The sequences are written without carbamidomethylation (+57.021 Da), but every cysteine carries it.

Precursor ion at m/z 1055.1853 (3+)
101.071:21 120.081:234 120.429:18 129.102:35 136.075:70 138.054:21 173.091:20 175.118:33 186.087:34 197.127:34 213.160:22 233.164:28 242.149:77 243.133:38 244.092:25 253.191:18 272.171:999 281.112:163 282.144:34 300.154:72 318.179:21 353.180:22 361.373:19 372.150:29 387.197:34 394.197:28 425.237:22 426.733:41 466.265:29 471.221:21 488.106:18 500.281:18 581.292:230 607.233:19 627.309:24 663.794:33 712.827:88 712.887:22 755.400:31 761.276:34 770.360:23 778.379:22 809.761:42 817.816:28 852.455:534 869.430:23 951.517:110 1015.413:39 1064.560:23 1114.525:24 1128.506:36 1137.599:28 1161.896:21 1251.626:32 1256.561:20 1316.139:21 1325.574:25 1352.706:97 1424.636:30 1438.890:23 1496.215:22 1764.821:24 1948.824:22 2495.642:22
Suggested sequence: LQEQEEEELQSVLEGVADGQVPPSAIDPR isolated at M+1 - probable, 90%
Modifications: none | Matched intensity: 65% | Protein's organism: Homo sapiens | Observed mass: 3162.534 Da (M+1 peak)
Assigned peaks: 101.071 Imm-Q, 175.118 y(1), 186.087 int. GQ, 197.127 int. VP, 213.160 int. VL, 242.149 b(2), 243.133 int. EL, 244.092 int. ADG, 272.171 y(2), 282.144 int. PPS, 300.154 int. LEG, 353.180 b(3)-H2O, 372.150 int. ADGQ, 387.197 y(3), 426.733 y(8)^2, 466.265 int. PPSAI, 500.281 y(4), 581.292 int. PPSAID, 755.400 y(7), 852.455 y(8), 951.517 y(9), 1015.413 b(8), 1128.506 b(9), 1251.626 y(12), 1256.561 b(10), 1325.574 b(11)-H2O, 1424.636 b(12)-H2O

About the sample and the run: Species of origin: Homo sapiens. Conditions of this sample: method: strong cation exchange fractionation; extract: strong cation exchange peptide fraction; fraction: SCX fraction 3. The protein sample was treated with trypsin for digestion. Frag. method: HCD.